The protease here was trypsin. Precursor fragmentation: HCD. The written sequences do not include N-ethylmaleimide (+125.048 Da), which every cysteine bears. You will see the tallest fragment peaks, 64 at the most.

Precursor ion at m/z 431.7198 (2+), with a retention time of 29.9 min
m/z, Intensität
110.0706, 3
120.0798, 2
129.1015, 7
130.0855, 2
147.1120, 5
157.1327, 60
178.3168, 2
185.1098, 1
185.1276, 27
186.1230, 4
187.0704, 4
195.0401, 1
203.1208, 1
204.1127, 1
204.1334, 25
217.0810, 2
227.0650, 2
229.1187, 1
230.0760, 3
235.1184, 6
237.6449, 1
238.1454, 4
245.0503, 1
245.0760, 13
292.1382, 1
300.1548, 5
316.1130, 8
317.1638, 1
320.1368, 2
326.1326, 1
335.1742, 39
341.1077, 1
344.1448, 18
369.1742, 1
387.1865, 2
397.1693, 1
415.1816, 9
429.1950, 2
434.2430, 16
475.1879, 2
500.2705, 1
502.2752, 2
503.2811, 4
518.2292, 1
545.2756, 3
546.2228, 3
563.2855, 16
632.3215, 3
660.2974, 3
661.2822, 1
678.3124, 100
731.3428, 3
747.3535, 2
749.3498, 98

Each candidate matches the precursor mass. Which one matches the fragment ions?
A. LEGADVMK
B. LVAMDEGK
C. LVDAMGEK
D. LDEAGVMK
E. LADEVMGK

LADEVMGK (E). Looking at matched b and y ions, we get 4 for A, 3 for B, 2 for C, 5 for D and 10 for E.

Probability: 99%
Ion assignments: 147.1120 -> y1, 204.1334 -> y2, 335.1742 -> y3, 434.2430 -> y4, 563.2855 -> y5, 678.3124 -> y6, 749.3498 -> y7, 185.1276 -> b2, 300.1548 -> b3, 429.1950 -> b4, 129.1015 -> y1-18, 130.0855 -> y1-17, 186.1230 -> y2-18, 317.1638 -> y3-18, 545.2756 -> y5-18, 660.2974 -> y6-18, 661.2822 -> y6-17, 731.3428 -> y7-18, 157.1327 -> a2, 187.0704 -> internal-AD, 217.0810 -> internal-DE-28, 227.0650 -> internal-DE-18, 229.1187 -> internal-EV, 245.0760 -> internal-DE, 316.1130 -> internal-ADE, 326.1326 -> internal-DEV-18, 344.1448 -> internal-DEV, 415.1816 -> internal-ADEV, 475.1879 -> internal-DEVM